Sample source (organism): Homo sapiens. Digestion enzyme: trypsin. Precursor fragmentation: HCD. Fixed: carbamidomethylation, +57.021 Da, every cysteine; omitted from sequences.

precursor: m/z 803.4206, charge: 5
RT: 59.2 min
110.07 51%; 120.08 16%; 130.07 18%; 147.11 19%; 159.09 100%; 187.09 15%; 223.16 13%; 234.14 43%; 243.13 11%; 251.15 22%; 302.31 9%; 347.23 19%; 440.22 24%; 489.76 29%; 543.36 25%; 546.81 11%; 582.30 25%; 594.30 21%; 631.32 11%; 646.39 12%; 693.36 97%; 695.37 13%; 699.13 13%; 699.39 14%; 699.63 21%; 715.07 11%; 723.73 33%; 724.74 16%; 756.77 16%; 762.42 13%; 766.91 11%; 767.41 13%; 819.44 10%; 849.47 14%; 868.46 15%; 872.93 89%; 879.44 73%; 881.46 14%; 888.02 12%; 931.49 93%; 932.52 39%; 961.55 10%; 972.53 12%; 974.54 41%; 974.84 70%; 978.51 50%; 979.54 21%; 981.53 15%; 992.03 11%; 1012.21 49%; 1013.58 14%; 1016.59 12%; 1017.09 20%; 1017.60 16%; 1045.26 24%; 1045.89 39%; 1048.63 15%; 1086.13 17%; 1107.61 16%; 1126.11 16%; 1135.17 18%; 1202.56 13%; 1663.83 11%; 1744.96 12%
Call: HLEVDVWVIEPQGLRFLHVPDTFEGHFDGVPVISK isolated at M+1 - 90%
Modified residues: none
Molecular formula: C188H279N47O51
Theoretical neutral mass: 4011.0683 Da
Matched intensity: 55%
Backbone bonds with an ion: 12 of 34
Neutral mass: 4012.067 Da (M+1 peak)
Order not shown by the fragments: H1-L2, E3-V6, I9-E10, P11-H18, P20-H26, F27-V30, P31-V32
Fragment ions: {"159.09": "imm W", "693.36": "b6", "931.49": "y25+++", "872.93": "y16++", "879.44": "b7", "110.07": "imm H", "978.51": "b8", "1012.21": "y27+++", "234.14": "y2", "723.73": "b18+++", "489.76": "b8++", "543.36": "y5", "582.30": "y16+++", "440.22": "b7++", "251.15": "b2", "347.23": "y3", "147.11": "y1", "120.08": "imm F", "1126.11": "b19-NH3++", "223.16": "a2", "243.13": "internal LE", "961.55": "y9"}